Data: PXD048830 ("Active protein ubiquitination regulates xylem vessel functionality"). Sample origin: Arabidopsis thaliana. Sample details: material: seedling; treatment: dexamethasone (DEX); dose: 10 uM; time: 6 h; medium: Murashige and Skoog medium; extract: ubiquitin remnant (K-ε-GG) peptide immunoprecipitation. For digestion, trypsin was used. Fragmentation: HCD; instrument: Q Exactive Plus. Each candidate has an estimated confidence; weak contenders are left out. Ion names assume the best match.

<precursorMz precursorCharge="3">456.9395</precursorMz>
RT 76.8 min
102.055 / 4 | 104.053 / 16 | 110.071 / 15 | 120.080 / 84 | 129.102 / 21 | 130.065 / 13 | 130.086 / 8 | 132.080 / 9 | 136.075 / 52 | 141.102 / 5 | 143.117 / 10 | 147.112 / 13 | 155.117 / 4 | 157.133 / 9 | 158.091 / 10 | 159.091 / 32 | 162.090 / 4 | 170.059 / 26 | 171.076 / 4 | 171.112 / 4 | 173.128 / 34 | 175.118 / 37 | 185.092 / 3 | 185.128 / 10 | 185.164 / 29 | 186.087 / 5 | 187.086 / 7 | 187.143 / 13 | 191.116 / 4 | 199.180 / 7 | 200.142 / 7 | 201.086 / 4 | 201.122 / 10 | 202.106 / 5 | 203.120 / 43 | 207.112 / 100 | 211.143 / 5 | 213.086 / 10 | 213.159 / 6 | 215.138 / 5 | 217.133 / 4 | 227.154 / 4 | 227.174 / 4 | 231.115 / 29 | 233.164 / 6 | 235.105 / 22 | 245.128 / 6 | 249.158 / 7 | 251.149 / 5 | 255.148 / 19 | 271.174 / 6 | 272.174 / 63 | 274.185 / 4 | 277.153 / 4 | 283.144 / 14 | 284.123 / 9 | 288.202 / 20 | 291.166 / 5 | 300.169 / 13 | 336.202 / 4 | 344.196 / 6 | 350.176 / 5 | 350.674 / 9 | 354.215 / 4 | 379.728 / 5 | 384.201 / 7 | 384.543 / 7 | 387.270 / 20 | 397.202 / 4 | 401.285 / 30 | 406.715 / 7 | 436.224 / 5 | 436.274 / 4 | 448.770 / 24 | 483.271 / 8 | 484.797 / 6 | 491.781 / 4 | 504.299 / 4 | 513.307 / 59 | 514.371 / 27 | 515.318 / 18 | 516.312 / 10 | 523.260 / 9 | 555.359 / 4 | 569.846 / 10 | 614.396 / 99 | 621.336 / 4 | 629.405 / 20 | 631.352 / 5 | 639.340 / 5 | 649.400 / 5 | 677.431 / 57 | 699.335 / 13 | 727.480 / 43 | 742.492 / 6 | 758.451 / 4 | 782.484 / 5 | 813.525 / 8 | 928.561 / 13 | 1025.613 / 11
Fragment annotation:
y1 +R: 175.12
y2 +L: 288.20
y3 +V: 387.27
y4 +K(+114.04): 629.41
y5 +L: 742.49
y6 +A: 813.53
y7 +D: 928.56
y8 +P: 1025.61
y8++: 513.31
y9++ +I: 569.85
b2 +MV: 231.12
b3 +I: 344.20
y1-NH3: 158.09
y2-NH3: 271.17
y8-H2O++: 504.30
a2: 203.12
internal PDA: 284.12
internal PDALK(+114.04): 639.34
M immonium: 104.05
Candidate: MVIPDALK(+114.04)VLR
Reliability: firm
Other possibilities: none
Explained intensity: 22% | Bonds covered: 9 of 10 | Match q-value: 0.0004 | Measured neutral mass: 1367.797 Da | Stretches of unproven order: M1-V2